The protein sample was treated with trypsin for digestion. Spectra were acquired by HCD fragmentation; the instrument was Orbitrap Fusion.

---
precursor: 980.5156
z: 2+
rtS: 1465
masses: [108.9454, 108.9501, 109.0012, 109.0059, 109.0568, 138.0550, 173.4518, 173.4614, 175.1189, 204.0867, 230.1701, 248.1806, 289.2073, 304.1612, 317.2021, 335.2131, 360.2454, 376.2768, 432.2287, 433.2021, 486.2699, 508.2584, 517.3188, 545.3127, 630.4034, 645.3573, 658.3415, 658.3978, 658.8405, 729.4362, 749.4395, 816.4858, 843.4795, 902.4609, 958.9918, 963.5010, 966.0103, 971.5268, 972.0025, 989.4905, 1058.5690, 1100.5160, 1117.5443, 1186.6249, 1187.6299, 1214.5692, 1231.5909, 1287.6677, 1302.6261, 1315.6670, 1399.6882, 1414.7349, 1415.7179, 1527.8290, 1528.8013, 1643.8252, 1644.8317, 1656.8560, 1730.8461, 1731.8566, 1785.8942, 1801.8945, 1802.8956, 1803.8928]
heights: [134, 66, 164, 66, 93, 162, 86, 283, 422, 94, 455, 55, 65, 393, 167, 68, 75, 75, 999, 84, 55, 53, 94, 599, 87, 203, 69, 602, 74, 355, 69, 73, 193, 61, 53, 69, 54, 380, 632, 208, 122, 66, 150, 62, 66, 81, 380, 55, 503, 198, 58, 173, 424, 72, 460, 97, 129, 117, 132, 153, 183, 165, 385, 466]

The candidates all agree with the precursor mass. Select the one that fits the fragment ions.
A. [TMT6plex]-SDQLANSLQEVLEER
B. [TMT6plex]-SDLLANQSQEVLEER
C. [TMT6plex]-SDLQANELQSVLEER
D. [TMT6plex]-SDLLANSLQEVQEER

[TMT6plex]-SDLLANQSQEVLEER, labeled B.

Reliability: high
Interpreted peaks: 432.2287 b2 | 972.0025 precursor-NH3^2+ | 658.3978 b4 | 545.3127 b3 | 1302.6261 y11 | 1528.8013 y13 | 230.1701 whole tag | 1415.7179 y12 | 175.1189 y1 | 304.1612 y2 | 971.5268 b7 | 1231.5909 y10 | 729.4362 b5 | 989.4905 y8 | 645.3573 y5 | 1315.6670 b10 | 843.4795 b6 | 1785.8942 b14 | 1414.7349 b11 | 317.2021 b1 | 1117.5443 y9 | 1644.8317 y14 iso1 | 1058.5690 b8 | 1656.8560 b13 | 1643.8252 y14 | 517.3188 a3 | 630.4034 a4 | 433.2021 y3 | 1214.5692 y10-NH3 | 1527.8290 b12 | 1100.5160 y9-NH3 | 1187.6299 b9 iso1 | 289.2073 a1 | 1186.6249 b9 | 902.4609 y7 | 1287.6677 a10